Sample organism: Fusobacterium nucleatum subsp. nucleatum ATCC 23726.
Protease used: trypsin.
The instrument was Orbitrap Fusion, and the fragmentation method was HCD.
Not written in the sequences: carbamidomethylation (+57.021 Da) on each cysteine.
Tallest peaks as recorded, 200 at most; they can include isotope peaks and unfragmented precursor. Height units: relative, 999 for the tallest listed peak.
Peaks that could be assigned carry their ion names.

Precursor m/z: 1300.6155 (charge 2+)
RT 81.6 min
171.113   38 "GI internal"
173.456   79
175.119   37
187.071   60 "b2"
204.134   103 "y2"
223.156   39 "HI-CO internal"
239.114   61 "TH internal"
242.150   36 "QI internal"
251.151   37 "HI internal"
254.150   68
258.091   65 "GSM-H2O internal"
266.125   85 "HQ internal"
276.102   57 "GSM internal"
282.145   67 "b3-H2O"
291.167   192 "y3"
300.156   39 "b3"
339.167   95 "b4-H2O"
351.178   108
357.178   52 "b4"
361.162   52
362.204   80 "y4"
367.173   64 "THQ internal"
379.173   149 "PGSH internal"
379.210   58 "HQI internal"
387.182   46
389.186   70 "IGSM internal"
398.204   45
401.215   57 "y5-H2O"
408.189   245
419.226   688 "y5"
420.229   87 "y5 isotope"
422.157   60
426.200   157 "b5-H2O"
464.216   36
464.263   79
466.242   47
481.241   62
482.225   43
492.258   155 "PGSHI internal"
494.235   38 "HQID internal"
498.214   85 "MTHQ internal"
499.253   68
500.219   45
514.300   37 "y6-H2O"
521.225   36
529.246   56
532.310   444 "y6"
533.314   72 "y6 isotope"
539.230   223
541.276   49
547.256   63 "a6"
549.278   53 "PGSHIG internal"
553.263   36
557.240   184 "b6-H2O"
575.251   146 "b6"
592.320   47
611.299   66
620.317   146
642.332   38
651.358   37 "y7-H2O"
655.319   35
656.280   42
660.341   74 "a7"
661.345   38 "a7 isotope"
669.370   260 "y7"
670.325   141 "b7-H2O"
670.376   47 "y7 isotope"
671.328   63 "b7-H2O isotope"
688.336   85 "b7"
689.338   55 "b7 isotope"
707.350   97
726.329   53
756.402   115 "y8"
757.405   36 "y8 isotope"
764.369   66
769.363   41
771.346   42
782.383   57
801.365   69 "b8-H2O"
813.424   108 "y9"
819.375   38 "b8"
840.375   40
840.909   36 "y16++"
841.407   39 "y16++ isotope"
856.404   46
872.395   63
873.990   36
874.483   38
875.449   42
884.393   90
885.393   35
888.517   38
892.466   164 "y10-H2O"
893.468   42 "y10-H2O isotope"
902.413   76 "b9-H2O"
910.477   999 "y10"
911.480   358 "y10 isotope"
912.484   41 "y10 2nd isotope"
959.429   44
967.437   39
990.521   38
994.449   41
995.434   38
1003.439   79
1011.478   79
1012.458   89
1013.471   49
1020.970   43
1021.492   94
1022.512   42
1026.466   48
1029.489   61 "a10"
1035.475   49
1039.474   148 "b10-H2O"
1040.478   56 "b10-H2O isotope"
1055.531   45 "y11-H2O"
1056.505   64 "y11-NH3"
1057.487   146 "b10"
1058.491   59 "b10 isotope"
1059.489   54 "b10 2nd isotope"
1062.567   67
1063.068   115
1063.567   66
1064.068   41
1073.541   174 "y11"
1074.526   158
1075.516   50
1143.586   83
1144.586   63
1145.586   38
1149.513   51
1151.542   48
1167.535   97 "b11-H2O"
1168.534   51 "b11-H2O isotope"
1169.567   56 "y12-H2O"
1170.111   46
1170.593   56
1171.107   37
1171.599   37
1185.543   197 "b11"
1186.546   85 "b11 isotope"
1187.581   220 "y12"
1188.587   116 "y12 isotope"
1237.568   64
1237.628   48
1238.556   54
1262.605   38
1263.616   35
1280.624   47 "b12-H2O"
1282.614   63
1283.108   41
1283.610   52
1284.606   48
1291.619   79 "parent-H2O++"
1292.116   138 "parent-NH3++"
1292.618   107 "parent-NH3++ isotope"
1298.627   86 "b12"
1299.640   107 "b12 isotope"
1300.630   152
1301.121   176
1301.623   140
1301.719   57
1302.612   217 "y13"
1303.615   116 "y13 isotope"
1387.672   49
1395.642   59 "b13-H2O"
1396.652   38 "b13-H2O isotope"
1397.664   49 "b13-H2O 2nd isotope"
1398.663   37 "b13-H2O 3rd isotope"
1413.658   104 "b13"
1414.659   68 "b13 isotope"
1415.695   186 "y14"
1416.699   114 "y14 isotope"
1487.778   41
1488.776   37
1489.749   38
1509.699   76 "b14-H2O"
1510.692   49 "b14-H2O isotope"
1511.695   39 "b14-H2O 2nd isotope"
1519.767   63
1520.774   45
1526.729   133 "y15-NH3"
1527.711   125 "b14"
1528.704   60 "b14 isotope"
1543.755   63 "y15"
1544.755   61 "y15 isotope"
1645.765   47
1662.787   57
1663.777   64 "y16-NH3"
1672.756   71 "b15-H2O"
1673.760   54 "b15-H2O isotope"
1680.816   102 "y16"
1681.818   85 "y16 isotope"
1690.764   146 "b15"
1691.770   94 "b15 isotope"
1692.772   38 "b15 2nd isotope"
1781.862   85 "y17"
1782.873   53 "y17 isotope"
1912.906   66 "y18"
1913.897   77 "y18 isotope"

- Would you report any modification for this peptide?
  No reportable modification.

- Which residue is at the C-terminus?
  Lysine, written K.

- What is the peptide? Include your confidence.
  EGIGSMIMTHQIDNYPGSHIGASGK
Estimated probability: 99%

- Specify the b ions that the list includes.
  b2, b3, b4, b6, b7, b8, b10, b11, b12, b13, b14 and b15.

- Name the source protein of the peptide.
  Pyridine nucleotide-disulfide oxidoreductase (trxB2, D5RD10), residues 36 to 60.

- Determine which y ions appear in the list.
  y2, y3, y4, y5, y6, y7, y8, y9, y10, y11, y12, y13, y14, y15, y16, y17 and y18.

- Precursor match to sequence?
  The theoretical m/z is 1300.6152, which gives an error of +0.2 ppm.